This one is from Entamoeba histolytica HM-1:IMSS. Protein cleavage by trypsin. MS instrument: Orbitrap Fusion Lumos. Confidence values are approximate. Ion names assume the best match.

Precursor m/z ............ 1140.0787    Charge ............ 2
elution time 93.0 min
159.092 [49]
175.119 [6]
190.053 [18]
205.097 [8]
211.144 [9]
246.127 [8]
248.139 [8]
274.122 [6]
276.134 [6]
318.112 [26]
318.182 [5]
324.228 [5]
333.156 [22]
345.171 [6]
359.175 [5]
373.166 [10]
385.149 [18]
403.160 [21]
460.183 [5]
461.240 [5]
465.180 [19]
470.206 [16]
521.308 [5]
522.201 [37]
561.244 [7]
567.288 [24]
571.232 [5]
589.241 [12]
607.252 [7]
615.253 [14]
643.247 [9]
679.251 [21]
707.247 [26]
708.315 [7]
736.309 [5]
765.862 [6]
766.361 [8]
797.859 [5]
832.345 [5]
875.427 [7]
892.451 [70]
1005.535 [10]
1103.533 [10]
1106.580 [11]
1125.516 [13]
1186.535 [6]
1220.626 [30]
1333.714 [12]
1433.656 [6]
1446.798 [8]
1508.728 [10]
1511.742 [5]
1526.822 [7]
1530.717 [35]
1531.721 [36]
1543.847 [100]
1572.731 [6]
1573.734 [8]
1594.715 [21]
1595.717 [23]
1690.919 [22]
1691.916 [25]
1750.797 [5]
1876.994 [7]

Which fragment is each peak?
mz,ion
1543.847,y13
892.451,y7
159.092,imm W
1220.626,y10
1691.916,y14 13C
567.288,y4
1690.919,y14
403.160,b3
385.149,b3-H2O
1333.714,y11
589.241,b4
1106.580,y9
373.166,WW internal
1005.535,y8
211.144,PL internal
1446.798,y12
1526.822,y13-NH3
561.244,a4
708.315,a5
1876.994,y15
875.427,y7-NH3
345.171,WW-CO internal
175.119,y1
736.309,b5
324.228,PLL internal
571.232,b4-H2O

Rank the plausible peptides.
N[+0.9840]TWWFPLLNTIPLDQYTR (95%)

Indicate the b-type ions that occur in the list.
b3, b4 and b5.